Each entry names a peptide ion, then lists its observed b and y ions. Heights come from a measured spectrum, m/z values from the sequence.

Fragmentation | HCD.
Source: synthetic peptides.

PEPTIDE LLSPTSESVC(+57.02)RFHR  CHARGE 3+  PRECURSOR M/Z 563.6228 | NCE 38
175.119; 78 y1
227.175; 33 b2
314.207; 5 b3
459.246; 10 y3
481.243; 15 y7 2+
545.764; 10 y8 2+
589.280; 30 y9 2+
639.804; 45 y10 2+
688.330; 53 y11 2+
689.345; 17 b12 2+
731.846; 100 y12 2+
775.378; 3 y5
788.388; 20 y13 2+

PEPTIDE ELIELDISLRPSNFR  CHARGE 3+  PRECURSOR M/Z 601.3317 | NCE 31
175.119; 8 y1
243.134; 28 b2
322.187; 16 y2
356.218; 3 b3
388.712; 3 y6 2+
445.254; 3 y7 2+
488.770; 12 y8 2+
545.312; 52 y9 2+
602.825; 29 y10 2+
620.315; 6 y5
659.367; 57 y11 2+
723.889; 100 y12 2+
780.431; 65 y13 2+
836.973; 2 y14 2+

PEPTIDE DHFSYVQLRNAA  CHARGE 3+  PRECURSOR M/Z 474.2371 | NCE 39
161.092; 6 y2
216.122; 44 y4 2+
253.093; 100 b2
275.135; 2 y3
400.162; 57 b3
431.236; 19 y4
487.194; 31 b4
544.320; 46 y5
630.810; 1 b10 2+
650.257; 10 b5
672.379; 47 y6
749.325; 4 b6
771.447; 4 y7

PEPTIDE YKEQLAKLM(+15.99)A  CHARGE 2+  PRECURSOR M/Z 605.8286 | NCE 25
237.090; 31 y2
292.166; 100 b2
350.174; 23 y3
421.208; 31 b3
478.269; 31 y4
524.297; 62 y9 2+
549.307; 46 y5
561.305; 62 b9 2+
662.391; 31 y6
733.388; 15 b6
790.449; 23 y7
861.483; 8 b7
919.492; 69 y8
974.567; 8 b8

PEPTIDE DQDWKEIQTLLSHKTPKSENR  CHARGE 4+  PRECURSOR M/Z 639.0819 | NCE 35
175.119; 60 y1
244.093; 83 b2
289.162; 49 y2
317.169; 4 y5 2+
359.120; 52 b3
365.696; 24 y6 2+
366.200; 13 y9 3+
395.211; 14 y10 3+
401.672; 5 b6 2+
416.220; 9 y7 2+
418.204; 7 y3
432.905; 17 y11 3+
470.600; 9 y12 3+
480.267; 12 y8 2+
504.283; 7 y13 3+
505.237; 41 y4
522.243; 6 b8 2+
532.267; 4 b13 3+
545.199; 13 b4
546.969; 2 y14 3+
548.797; 51 y9 2+
572.767; 6 b9 2+
584.664; 3 y15 3+
592.313; 90 y10 2+
627.678; 3 y16 3+
633.331; 13 y5
648.855; 93 y11 2+
670.376; 19 y17 3+
705.397; 52 y12 2+
729.367; 3 b12 2+
730.384; 100 y6
732.403; 23 y18 3+
755.920; 79 y13 2+
770.745; 19 y19 3+
802.337; 26 b6
813.431; 10 y20 3+
819.950; 22 y14 2+
831.432; 59 y7
876.492; 16 y15 2+
915.421; 15 b7
941.013; 17 y16 2+
959.527; 29 y8
1005.061; 7 y17 2+
1096.586; 6 y9
1183.618; 9 y10

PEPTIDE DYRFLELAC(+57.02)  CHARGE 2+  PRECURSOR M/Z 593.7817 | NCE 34
179.048; 100 y1
250.086; 32 y2
363.170; 1 y3
412.701; 1 b6 2+
435.199; 2 b3
695.351; 3 b5
824.394; 15 b6
937.478; 10 b7
1008.515; 9 b8

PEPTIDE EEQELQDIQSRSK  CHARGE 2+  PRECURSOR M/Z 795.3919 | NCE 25
147.113; 4 y1
234.145; 10 y2
259.092; 4 b2
387.151; 11 b3
390.246; 10 y3
477.278; 27 y4
516.194; 31 b4
537.799; 11 y9 2+
602.320; 14 y10 2+
605.337; 52 y5
629.278; 26 b5
666.349; 100 y11 2+
718.421; 66 y6
730.871; 29 y12 2+
757.336; 15 b6
833.448; 70 y7
872.363; 34 b7
961.506; 87 y8
985.447; 15 b8
1074.590; 50 y9
1203.633; 26 y10
1331.691; 5 y11
1356.639; 4 b11

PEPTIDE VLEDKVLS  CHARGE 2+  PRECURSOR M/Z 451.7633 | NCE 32
106.050; 17 y1
213.160; 53 b2
219.134; 10 y2
342.202; 4 b3
402.229; 5 y7 2+
446.297; 12 y4
457.229; 5 b4
561.324; 24 y5
585.324; 100 b5
684.393; 20 b6
690.367; 52 y6
797.477; 2 b7
803.451; 19 y7

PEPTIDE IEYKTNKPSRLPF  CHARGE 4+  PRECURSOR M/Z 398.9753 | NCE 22
166.086; 13 y1
243.134; 10 b2
263.139; 5 y2
358.708; 17 y6 2+
396.568; 3 y10 3+
422.756; 2 y7 2+
439.243; 3 b7 2+
444.254; 3 b11 3+
450.922; 60 y11 3+
476.605; 2 b12 3+
479.777; 3 y8 2+
493.937; 100 y12 3+
530.301; 13 y9 2+
594.348; 12 y10 2+
619.356; 3 y5
716.409; 17 y6

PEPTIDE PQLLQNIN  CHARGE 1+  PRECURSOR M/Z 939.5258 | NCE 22
226.119; 3 b2
339.203; 9 b3
452.287; 13 b4
488.246; 13 y4
580.345; 28 b5
601.330; 8 y5
694.388; 26 b6
714.414; 9 y6
807.472; 100 b7
842.473; 1 y7

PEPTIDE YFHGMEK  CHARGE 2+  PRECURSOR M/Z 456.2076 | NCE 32
147.113; 35 y1
276.155; 16 y2
301.142; 75 y5 2+
311.139; 7 b2
374.676; 26 y6 2+
407.196; 17 y3
448.198; 23 b3
464.217; 86 y4
505.219; 11 b4
601.276; 100 y5
636.260; 7 b5
748.345; 28 y6
765.302; 5 b6

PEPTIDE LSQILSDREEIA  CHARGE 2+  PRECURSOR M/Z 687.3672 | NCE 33
201.123; 11 b2
203.139; 13 y2
329.182; 53 b3
442.266; 23 b4
521.780; 1 b9 2+
555.350; 4 b5
586.301; 4 b10 2+
617.325; 10 y5
642.382; 1 b6
732.352; 13 y6
819.384; 74 y7
913.510; 2 b8
932.468; 100 y8
1042.553; 3 b9
1045.552; 45 y9
1171.595; 29 b10
1173.611; 7 y10
1260.643; 11 y11

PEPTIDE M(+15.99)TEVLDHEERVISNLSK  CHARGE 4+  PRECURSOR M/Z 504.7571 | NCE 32
147.113; 45 y1
234.145; 26 y2
249.090; 12 b2
347.229; 4 y3
378.133; 2 b3
437.905; 36 y11 3+
458.782; 4 y8 2+
461.272; 7 y4
476.248; 30 y12 3+
513.942; 83 y13 3+
523.304; 25 y9 2+
546.965; 100 y14 3+
548.304; 13 y5
587.825; 37 y10 2+
589.979; 52 y15 3+
623.662; 12 y16 3+
656.354; 53 y11 2+
661.388; 7 y6
713.868; 72 y12 2+
770.410; 71 y13 2+
819.944; 26 y14 2+
835.396; 8 b14 2+

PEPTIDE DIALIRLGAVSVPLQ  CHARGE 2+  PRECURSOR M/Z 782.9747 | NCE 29
147.076; 6 y1
229.118; 4 b2
260.160; 4 y2
300.155; 6 b3
357.213; 79 y3
413.239; 4 b4
456.282; 3 y4
462.287; 1 b9 2+
511.821; 2 b10 2+
555.338; 3 b11 2+
653.398; 2 b13 2+
682.425; 4 b6
795.509; 2 b7
852.530; 3 b8
923.567; 5 b9
1022.636; 16 b10
1039.626; 2 y10
1109.668; 10 b11
1152.710; 2 y11
1208.736; 100 b12
1418.873; 3 b14